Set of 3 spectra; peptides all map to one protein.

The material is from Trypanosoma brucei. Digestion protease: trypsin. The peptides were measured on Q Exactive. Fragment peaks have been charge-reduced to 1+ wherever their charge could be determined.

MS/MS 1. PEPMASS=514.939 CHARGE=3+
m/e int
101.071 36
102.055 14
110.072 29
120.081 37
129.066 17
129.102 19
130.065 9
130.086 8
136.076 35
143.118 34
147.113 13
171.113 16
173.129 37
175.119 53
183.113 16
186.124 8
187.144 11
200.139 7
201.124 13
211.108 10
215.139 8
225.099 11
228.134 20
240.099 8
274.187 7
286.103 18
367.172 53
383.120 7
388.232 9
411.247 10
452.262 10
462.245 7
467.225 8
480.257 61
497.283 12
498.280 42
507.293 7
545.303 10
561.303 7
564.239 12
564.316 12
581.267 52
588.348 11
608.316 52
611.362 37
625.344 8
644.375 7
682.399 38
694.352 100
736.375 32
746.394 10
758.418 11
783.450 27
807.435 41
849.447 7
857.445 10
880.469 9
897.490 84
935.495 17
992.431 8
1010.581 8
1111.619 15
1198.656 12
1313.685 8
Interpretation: HSAALQQIINYER, 99%
What each peak is:
- y1 +R, 175.119
- y3 +YE, 467.225
- y4 +N, 581.267
- y5 +I, 694.352
- y6 +I, 807.435
- y7 +Q, 935.495
- b2 +HS, 225.099
- b4 +AA, 367.172
- b5 +L, 480.257
- b6 +Q, 608.316
- b7 +Q, 736.375
- y4-NH3, 564.239
- b5-H2O, 462.245
- a5, 452.262
- internal IN-CO, 200.139
- internal IN, 228.134
- imm. Q, 101.071
- imm. E, 102.055
- imm. H, 110.072
- imm. Y, 136.076

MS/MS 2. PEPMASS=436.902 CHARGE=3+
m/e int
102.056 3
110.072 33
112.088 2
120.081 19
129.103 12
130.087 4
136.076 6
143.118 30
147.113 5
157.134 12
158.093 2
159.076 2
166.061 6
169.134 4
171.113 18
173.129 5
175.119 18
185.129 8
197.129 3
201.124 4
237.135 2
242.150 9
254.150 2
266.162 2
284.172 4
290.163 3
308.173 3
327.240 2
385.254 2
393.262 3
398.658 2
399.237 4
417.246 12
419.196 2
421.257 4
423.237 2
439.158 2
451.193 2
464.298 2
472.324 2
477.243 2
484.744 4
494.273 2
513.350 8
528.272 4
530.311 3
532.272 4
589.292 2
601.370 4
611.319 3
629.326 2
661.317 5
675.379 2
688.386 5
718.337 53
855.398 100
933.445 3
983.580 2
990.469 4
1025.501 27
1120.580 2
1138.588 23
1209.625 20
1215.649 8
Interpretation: VALGIHGEDLER, 99%
What each peak is:
- y1 +R, 175.119
- y3 +LE, 417.246
- y4 +D, 532.272
- y5 +E, 661.317
- y6 +G, 718.337
- y7 +H, 855.398
- y8++ +I, 484.744
- y9 +G, 1025.501
- y10 +L, 1138.588
- y11 +A, 1209.625
- b2 +VA, 171.113
- y1-NH3, 158.093
- y3-H2O, 399.237
- y7-H2O++, 419.196
- y10-H2O, 1120.580
- b10-H2O++, 494.273
- a2, 143.118
- internal AL-CO, 157.134
- internal AL, 185.129
- internal ALG, 242.150
- internal GIH, 308.173
- internal LGIH, 421.257
- internal HGED, 439.158
- imm. E, 102.056
- imm. H, 110.072
- imm. R-NH3, 112.088

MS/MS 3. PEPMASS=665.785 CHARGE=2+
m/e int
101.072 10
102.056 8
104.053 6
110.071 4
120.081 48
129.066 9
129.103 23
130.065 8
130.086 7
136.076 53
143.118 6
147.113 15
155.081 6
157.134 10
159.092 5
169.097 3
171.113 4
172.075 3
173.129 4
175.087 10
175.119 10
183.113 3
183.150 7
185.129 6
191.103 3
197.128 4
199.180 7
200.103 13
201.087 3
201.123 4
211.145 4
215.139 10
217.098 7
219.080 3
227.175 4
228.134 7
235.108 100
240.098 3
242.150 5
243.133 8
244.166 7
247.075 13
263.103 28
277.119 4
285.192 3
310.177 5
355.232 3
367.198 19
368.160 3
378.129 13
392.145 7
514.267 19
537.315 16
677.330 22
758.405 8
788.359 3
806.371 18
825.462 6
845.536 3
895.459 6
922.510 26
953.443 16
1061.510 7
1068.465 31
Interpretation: DFDFEYFGYK, 99%
What each peak is:
- y1 +K, 147.113
- y2 +Y, 310.177
- y3 +G, 367.198
- y4 +F, 514.267
- y5 +Y, 677.330
- y6 +E, 806.371
- y7 +F, 953.443
- y8 +D, 1068.465
- b2 +DF, 263.103
- b3 +D, 378.129
- y1-H2O, 129.103
- y1-NH3, 130.086
- y6-H2O, 788.359
- a2, 235.108
- internal FE, 277.119
- internal YFG, 368.160
- internal DFE, 392.145
- imm. E, 102.056
- imm. F, 120.081
- imm. Y, 136.076

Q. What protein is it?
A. Ribonucleoside-diphosphate reductase large subunit (RNR1, O15909).

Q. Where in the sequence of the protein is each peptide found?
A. HSAALQQIINYER (132-144), DFDFEYFGYK (145-154), VALGIHGEDLER (184-195).

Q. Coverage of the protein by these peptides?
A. 35 of 838 residues, which is 4%.